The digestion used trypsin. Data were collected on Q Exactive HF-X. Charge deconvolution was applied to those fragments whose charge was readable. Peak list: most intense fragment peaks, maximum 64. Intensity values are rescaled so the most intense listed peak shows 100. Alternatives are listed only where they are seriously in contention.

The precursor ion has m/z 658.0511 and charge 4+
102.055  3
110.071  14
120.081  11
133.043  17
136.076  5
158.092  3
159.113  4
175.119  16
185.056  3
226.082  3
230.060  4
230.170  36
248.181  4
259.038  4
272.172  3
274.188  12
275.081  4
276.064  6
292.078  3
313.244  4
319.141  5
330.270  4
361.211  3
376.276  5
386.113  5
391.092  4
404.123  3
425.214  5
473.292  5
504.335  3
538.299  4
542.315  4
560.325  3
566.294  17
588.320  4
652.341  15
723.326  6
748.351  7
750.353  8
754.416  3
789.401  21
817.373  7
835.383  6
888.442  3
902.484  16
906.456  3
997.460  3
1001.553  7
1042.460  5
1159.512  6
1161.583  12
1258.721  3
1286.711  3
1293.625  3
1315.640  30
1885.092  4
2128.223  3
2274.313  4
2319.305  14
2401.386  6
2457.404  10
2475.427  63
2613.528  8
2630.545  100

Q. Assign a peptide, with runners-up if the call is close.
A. C[+57.0215]DDK[+229.1629]SVENC[+57.0215]MC[+57.0215]VLHNLSYR
Match probability: 99%

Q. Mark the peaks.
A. 230.170 (cleaved tag); 789.401 (y6); 133.043 (a1); 902.484 (y7); 175.119 (y1); 652.341 (y5); 110.071 (H immonium); 1161.583 (y9); 748.351 (b4); 1001.553 (y8); 817.373 (b5-H2O); 276.064 (b2); 835.383 (b5); 425.214 (y3); 136.076 (Y immonium); 386.113 (int ENC[+57.0215]-H2O); 391.092 (b3); 588.320 (int DDK[+229.1629]); 542.315 (int DK[+229.1629]S-H2O); 538.299 (y4); 158.092 (y1-NH3); 560.325 (int DK[+229.1629]S); 102.055 (E immonium); 404.123 (int ENC[+57.0215])

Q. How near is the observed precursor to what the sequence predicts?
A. The expected m/z is 658.0512, making the error -0.1 ppm.

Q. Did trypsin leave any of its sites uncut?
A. Uncut after K4; total 1.